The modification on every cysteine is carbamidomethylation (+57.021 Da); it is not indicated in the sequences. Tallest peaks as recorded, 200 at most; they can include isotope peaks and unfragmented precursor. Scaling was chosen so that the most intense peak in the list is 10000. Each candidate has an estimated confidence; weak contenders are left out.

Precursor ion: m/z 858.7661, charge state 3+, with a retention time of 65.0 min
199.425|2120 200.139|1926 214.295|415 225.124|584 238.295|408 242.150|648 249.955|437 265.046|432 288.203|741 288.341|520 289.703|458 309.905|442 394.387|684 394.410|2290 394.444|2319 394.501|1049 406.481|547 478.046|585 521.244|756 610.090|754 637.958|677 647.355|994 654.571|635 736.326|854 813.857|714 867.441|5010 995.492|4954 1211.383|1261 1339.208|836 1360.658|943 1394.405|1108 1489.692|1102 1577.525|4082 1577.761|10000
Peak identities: 867.441 is y7, 995.492 is y8, 647.355 is y5, 288.203 is y2, 242.150 is b2, 225.124 is b2-NH3
What it could be: {"IQWRPPISNDGDSIQGYMVELR": 0.60}
Precursor neutral mass: 2573.276 Da

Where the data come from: Sample origin: Schistosoma mansoni. Conditions of this sample: material: esophageal fragment; time: adult, 45 days after mouse infection. Proteins were digested with trypsin.